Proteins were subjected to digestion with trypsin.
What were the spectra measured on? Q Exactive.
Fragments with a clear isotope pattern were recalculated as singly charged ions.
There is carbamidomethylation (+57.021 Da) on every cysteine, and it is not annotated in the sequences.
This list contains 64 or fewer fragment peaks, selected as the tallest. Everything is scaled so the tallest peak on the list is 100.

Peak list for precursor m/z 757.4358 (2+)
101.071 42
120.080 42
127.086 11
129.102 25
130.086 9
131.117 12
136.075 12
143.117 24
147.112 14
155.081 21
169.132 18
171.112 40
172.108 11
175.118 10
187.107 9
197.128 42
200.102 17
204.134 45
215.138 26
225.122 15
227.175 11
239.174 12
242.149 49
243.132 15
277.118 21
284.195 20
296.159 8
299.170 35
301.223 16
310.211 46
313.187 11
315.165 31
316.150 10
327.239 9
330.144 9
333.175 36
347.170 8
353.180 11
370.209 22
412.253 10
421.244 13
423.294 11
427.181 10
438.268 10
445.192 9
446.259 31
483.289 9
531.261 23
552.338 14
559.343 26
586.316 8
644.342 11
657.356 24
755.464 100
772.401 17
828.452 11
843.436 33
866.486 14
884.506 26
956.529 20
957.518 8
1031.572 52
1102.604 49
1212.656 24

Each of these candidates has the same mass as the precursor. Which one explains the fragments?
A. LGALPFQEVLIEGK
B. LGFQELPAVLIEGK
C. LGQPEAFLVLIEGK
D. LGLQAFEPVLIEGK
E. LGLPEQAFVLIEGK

D, that is, LGLQAFEPVLIEGK. Matched b and y ion counts: 7 for A, 6 for B, 7 for C, 13 for D and 7 for E.

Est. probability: 99%
What each peak is: 101.071 imm(Q), 120.080 imm(F), 129.102 y1-H2O, 130.086 y1-NH3, 143.117 a2, 147.112 y1, 169.132 int. PV-CO, 171.112 b2, 172.108 int. QA-CO, 187.107 y2-NH3, 197.128 int. PV, 200.102 int. QA, 204.134 y2, 215.138 int. IE-CO, 225.122 int. IE-H2O, 227.175 int. LI, 242.149 int. LQ, 243.132 int. IE, 277.118 int. FE, 284.195 b3, 299.170 int. GLQ, 310.211 int. PVL, 313.187 int. LQA, 315.165 y3-H2O, 316.150 y3-NH3, 333.175 y3, 347.170 int. QAF, 370.209 int. GLQA, 412.253 b4, 423.294 int. PVLI, 446.259 y4, 483.289 b5, 552.338 int. PVLIE, 559.343 y5, 755.464 y7, 884.506 y8, 1031.572 y9, 1102.604 y10, 1212.656 y11-H2O